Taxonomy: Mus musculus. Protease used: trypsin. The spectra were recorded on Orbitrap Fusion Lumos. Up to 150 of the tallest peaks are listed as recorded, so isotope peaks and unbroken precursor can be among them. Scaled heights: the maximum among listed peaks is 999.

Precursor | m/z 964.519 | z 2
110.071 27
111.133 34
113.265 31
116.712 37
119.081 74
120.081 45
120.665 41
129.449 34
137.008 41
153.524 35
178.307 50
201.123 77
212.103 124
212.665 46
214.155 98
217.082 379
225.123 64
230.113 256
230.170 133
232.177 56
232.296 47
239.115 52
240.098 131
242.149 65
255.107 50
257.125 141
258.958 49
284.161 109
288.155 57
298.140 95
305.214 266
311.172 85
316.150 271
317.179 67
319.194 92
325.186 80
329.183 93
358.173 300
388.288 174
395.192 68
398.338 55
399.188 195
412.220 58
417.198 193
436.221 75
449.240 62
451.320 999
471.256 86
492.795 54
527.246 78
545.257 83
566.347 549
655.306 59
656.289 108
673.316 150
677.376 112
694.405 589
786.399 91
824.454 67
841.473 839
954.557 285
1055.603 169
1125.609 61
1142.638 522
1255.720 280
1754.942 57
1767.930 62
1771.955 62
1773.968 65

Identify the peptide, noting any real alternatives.
TDVTQQLSTLFQDK(+304.21)
Chance of being right: 99%

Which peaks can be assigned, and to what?
120.081 imm F, 201.123 int VT, 212.103 int TQ-18, 214.155 int QL-28, 217.082 b2, 230.113 int TQ, 242.149 int QL, 257.125 int QQ, 288.155 a3, 298.140 b3-18, 305.214 whole tag, 311.172 int VTQ-18, 316.150 b3, 329.183 int VTQ, 358.173 int TQQ, 399.188 b4-18, 417.198 b4, 449.240 int STLF, 451.320 y1, 471.256 int TQQL, 527.246 b5-18, 545.257 b5, 566.347 y2, 655.306 b6-18, 656.289 b6-17, 673.316 b6, 677.376 y3-17, 694.405 y3, 786.399 b7, 824.454 y4-17, 841.473 y4, 954.557 y5, 1055.603 y6, 1125.609 y7-17, 1142.638 y7, 1255.720 y8

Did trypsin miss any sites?
There are none.

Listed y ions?
y1, y2, y3, y4, y5, y6, y7 and y8.

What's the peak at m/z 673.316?
The peak at m/z 673.316 is assigned to b6, which represents the first 6 residues (TDVTQQ), charge 1+.

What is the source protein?
Apolipoprotein A-IV (Apoa4, P06728), residues 52 to 65.